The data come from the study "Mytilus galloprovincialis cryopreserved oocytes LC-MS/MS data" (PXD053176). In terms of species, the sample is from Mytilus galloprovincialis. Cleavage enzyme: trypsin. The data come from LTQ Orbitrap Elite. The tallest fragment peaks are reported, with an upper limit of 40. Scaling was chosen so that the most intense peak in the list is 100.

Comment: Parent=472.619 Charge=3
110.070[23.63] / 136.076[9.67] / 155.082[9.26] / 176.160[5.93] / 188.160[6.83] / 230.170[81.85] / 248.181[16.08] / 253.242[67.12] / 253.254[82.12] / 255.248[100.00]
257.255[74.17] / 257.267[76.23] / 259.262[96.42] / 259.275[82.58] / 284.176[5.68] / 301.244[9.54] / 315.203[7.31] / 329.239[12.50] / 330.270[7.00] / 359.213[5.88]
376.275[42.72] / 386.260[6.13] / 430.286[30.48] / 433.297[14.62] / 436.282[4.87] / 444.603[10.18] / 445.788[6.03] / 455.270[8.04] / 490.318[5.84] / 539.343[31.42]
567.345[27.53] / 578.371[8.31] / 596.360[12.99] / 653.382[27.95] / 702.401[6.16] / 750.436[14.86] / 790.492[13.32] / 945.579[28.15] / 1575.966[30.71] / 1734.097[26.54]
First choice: [TMT6plex]-VTHVPGYGK[TMT6plex]
How sure: very high
Mods: a TMT 6/10/11-plex tag on the N-terminus and a TMT 6/10/11-plex tag on K9
Molecular formula: C60[13C]8H108N14[15N]2O16
Intensity explained: 28%
Backbone bonds with an ion: 8 of 8
Protein: Dihydrolipoyl dehydrogenase (MGAL_10B044191, A0A8B6DQH5)
Location: 143-151
Species: Mytilus galloprovincialis
Order not fixed by the main ion series: none
Marked peaks:
376.28,y1
433.30,y2
596.36,y3
653.38,y4
750.44,y5
329.24,b1
430.29,b2
567.35,b3
284.18,b3 2+
301.24,a1
110.07,imm. H
136.08,imm. Y
230.17,whole tag